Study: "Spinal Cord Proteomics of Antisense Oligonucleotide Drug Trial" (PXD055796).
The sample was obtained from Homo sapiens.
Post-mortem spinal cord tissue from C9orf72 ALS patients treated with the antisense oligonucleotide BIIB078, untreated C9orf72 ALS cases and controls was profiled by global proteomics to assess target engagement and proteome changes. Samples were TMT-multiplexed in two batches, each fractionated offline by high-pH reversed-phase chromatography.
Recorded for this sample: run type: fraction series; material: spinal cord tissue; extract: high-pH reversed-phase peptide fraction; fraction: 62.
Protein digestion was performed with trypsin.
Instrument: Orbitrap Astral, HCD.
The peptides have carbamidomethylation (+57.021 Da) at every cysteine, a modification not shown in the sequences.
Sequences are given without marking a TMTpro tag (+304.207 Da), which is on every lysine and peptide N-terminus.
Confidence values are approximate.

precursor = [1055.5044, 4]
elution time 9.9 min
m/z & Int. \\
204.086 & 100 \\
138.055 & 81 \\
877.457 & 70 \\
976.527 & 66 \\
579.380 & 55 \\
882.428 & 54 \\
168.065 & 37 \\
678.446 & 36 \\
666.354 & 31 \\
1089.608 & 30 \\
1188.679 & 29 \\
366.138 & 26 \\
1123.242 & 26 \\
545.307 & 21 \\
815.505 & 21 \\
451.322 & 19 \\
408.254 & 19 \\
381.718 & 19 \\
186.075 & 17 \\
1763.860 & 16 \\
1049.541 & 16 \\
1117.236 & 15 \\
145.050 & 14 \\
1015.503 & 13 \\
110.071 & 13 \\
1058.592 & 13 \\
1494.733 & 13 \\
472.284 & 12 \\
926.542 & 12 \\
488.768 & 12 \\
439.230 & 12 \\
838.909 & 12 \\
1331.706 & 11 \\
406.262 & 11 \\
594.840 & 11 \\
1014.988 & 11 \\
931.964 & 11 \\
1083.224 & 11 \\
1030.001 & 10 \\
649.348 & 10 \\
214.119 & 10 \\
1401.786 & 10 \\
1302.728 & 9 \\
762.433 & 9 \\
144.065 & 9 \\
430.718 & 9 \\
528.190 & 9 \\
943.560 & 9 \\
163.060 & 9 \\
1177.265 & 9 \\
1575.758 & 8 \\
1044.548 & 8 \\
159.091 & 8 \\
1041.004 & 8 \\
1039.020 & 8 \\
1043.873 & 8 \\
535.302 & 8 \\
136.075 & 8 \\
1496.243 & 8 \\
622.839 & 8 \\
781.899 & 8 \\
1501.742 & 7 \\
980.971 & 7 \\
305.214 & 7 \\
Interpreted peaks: 451.322 y1 | 579.380 y2 | 678.446 y3 | 815.505 y4 | 408.254 y4²⁺ | 943.560 y5 | 472.284 y5²⁺ | 1058.592 y6 | 622.839 y7²⁺ | 1331.706 y8 | 666.354 y8²⁺ | 838.909 y11²⁺ | 1763.860 y12 | 882.428 y12²⁺ | 931.964 y13²⁺ | 406.262 b1 | 535.302 b2 | 649.348 b3 | 762.433 b4 | 877.457 b5 | 976.527 b6 | 1089.608 b7 | 1188.679 b8 | 1302.728 b9 | 1401.786 b10 | 926.542 y5-NH3 | 1030.001 y15-NH3²⁺ | 138.055 HexNAc fragment oxonium | 144.065 HexNAc fragment oxonium | 168.065 HexNAc-2H2O oxonium | 186.075 HexNAc-H2O oxonium | 204.086 HexNAc oxonium | 366.138 HexHexNAc oxonium | 528.190 Hex2HexNAc oxonium | 1014.988 Y5⁴⁺ | 1123.242 Y1³⁺ | 214.119 int. VN | 110.071 Imm-H | 159.091 Imm-W | 305.214 tag ion
Possible identities:
1) TENLDVIVN[Glycan:HexNAc2Hex4]VSDTESWDQHVQK | fairly confident, 90%
Molecular formula: C165[13C]14H286N34[15N]4O77; Mass error: -2.3 ppm; Explained intensity: 79%; Bonds covered: 19 of 21